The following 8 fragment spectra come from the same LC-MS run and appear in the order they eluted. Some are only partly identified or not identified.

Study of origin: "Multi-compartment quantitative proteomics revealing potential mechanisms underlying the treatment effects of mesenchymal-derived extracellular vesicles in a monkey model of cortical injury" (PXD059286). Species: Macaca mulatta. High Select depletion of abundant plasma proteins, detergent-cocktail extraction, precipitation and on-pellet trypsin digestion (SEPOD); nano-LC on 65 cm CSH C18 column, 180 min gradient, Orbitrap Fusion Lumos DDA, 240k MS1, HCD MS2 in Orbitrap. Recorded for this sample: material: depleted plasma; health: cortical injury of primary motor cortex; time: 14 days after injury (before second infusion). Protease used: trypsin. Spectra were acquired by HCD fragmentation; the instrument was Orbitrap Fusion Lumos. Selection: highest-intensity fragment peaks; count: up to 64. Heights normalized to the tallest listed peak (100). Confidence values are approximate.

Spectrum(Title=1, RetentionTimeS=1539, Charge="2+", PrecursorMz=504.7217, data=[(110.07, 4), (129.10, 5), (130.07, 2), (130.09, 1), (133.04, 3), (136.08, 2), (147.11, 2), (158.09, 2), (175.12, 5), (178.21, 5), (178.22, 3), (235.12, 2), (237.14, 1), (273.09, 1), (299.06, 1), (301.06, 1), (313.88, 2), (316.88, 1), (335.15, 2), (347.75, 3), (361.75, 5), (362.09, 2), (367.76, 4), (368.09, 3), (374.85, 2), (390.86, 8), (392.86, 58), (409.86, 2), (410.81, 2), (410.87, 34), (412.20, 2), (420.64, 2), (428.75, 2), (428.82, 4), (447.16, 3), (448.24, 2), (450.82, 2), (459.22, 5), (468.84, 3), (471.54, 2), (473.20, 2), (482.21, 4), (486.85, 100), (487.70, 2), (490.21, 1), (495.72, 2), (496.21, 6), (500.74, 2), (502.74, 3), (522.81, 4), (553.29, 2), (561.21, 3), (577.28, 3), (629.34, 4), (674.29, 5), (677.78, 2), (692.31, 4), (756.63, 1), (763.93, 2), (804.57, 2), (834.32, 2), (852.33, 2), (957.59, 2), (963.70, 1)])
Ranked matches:
1. C(cam)RDELC(cam)R	75%
2. another sequence or form	25%
Identified fragments: a1 at 133.04 | y1-17 at 158.09 | y1 at 175.12 | y2 at 335.15 | y3 at 448.24 | p-18^2+ at 495.72 | p-17^2+ at 496.21 | b4 at 561.21 | y4 at 577.28 | b5 at 674.29 | y5 at 692.31 | b6 at 834.32

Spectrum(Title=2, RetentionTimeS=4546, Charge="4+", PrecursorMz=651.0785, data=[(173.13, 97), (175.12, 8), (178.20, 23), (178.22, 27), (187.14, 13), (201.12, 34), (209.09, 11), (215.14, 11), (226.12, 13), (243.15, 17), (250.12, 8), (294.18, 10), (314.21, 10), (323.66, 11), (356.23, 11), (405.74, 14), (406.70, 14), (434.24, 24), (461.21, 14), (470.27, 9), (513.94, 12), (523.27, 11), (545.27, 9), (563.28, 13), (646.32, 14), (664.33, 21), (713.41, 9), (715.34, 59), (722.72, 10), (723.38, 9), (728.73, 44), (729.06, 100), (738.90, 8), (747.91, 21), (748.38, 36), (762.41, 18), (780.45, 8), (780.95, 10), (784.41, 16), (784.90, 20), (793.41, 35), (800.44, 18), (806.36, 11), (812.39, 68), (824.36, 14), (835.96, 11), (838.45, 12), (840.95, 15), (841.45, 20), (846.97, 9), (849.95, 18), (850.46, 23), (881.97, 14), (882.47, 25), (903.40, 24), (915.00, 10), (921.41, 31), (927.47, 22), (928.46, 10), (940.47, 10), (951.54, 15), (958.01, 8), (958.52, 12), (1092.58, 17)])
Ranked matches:
1. NKLNYDPT(-h2o)IRPIC(cam)LPC(cam)TEGTTR	75%
2. another sequence or form	25%
Identified fragments: y1 at 175.12 | b2-17 at 226.12 | b2 at 243.15 | internal-PT(-h2o)I at 294.18 | y6-18^2+ at 323.66 | b3 at 356.23 | y4 at 434.24 | y8^2+ at 461.21 | b4 at 470.27 | b13^3+ at 523.27 | y5-18 at 545.27 | y5 at 563.28 | y6-18 at 646.32 | y6 at 664.33 | b13^2+ at 784.41 | b13^2+ isotope at 784.90 | y7 at 824.36 | b14^2+ at 840.95 | b14^2+ isotope at 841.45 | y8-18 at 903.40 | y8 at 921.41 | y16^2+ at 927.47 | b8 at 928.46

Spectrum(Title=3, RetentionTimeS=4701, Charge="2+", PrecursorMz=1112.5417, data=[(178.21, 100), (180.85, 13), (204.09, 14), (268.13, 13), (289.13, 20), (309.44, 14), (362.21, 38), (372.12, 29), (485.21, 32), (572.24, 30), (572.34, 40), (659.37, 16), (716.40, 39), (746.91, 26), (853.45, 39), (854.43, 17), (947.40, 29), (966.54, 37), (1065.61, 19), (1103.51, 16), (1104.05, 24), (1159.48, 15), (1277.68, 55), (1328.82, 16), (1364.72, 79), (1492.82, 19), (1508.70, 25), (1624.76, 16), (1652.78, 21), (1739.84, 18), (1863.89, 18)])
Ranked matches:
1. C(pyrocam)VEISC(cam)KSPDVIHGSPISQK	70%
2. another sequence or form	30%
Identified fragments: internal-C(cam)K at 289.13 | y3 at 362.21 | b3 at 372.12 | b4 at 485.21 | b5 at 572.24 | y5 at 572.34 | y6 at 659.37 | y7 at 716.40 | y14^2+ at 746.91 | y8 at 853.45 | b8 at 947.40 | y9 at 966.54 | y10 at 1065.61 | p-17^2+ at 1104.05 | b10 at 1159.48 | y12 at 1277.68 | y13 at 1364.72 | y14 at 1492.82 | b13 at 1508.70

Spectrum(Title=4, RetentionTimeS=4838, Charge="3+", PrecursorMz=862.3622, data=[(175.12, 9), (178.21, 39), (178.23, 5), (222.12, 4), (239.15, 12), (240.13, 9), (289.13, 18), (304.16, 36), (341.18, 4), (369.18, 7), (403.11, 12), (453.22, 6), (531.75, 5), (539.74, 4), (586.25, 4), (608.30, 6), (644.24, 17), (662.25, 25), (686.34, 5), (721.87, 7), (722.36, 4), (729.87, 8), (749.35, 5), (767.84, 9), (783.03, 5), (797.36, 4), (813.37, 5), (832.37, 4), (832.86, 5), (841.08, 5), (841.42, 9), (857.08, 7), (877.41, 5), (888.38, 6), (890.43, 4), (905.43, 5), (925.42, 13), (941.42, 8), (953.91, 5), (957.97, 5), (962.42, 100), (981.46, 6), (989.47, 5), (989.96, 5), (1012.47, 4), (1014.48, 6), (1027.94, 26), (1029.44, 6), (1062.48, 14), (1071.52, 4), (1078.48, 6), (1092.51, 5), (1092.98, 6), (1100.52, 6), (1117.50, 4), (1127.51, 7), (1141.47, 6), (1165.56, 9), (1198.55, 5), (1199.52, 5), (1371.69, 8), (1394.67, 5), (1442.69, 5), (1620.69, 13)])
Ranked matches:
1. C(pyrocam)VC(cam)KMPYEC(cam)GPSLDVC(cam)ARDER	40%
2. another sequence or form	60%
Identified fragments: y1 at 175.12 | internal-C(cam)K at 289.13 | y2 at 304.16 | b3 at 403.11 | y7^2+ at 453.22 | b5-18 at 644.24 | b5 at 662.25 | y13^2+ at 767.84 | y14^2+ at 832.37 | y7 at 905.43 | y16-17^2+ at 953.91 | y16^2+ at 962.42 | y17^2+ at 1027.94 | b19^2+ at 1141.47

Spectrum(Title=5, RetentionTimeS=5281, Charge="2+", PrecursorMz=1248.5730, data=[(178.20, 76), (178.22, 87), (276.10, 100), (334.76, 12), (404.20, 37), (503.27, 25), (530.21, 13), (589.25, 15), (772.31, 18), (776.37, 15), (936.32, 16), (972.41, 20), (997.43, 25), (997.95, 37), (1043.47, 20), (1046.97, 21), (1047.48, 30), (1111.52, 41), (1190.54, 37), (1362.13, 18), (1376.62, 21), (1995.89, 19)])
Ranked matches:
1. C(pyrocam)FKEHSSLAFWKTDASDVKPC(cam)	35%
2. another sequence or form	65%
Identified fragments: y2 at 276.10 | y3 at 404.20 | y4 at 503.27 | b4-18 at 530.21 | b6 at 772.31 | y7 at 776.37 | b8 at 972.41 | b17^2+ at 997.43 | b9 at 1043.47 | b18^2+ at 1046.97 | b18^2+ isotope at 1047.48 | b10 at 1190.54 | b11 at 1376.62

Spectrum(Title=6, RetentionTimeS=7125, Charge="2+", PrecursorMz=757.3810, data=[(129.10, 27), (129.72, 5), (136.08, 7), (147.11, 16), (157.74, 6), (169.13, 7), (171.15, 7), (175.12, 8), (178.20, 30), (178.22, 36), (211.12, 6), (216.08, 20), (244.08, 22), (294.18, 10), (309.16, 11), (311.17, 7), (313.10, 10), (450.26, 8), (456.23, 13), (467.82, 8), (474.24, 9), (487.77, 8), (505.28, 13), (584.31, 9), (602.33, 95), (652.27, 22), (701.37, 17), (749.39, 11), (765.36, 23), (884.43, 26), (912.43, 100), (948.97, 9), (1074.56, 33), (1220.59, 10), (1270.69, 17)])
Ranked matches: no peptide assigned

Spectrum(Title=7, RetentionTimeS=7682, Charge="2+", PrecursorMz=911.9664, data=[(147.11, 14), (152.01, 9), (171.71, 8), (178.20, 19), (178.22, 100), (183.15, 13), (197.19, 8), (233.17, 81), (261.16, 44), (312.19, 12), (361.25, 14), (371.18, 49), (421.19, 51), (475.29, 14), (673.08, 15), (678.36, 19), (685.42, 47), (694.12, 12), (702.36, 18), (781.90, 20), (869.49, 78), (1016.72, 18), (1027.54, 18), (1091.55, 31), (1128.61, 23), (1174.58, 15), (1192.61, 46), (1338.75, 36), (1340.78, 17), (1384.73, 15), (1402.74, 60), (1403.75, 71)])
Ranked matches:
1. FIC(cam)PLTGMW(diox)PINTLK	60%
2. FIC(cam)PLTGM(diox)WPINTLK	30%
Identified fragments for the leading candidate: y1 at 147.11 | a2 at 233.17 | b2 at 261.16 | internal-PLT at 312.19 | y3 at 361.25 | internal-IC(cam)P at 371.18 | b3 at 421.19 | y4 at 475.29 | y6 at 685.42 | y13^2+ at 781.90 | y9 at 1091.55 | y10-18 at 1174.58 | y10 at 1192.61 | y12-18 at 1384.73 | y12 at 1402.74 | y12 isotope at 1403.75

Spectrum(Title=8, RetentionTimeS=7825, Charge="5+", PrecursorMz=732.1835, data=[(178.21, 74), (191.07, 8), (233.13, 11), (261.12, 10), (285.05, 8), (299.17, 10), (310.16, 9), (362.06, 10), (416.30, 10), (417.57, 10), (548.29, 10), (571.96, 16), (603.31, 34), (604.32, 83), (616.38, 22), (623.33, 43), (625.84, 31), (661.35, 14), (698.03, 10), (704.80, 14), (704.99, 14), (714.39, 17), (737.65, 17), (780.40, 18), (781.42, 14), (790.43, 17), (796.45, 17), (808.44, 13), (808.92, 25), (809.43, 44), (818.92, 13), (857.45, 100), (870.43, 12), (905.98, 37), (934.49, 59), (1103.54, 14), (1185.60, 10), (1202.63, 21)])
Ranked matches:
1. AGAAGSLLNFGSGVLSSGQLGPPGPPDAPDRAALHPFR via the M+2 peak	60%
2. another sequence or form	40%
Identified fragments: internal-GQL at 299.17 | y11^3+ at 417.57 | y16^3+ at 571.96 | y17^3+ at 604.32 | y18^3+ at 623.33 | y11^2+ at 625.84 | y14^2+ at 780.40 | y15^2+ at 808.92 | y15^2+ isotope at 809.43 | y16^2+ at 857.45 | y17^2+ at 905.98 | y18^2+ at 934.49 | b13 at 1103.54 | b14-17 at 1185.60 | b14 at 1202.63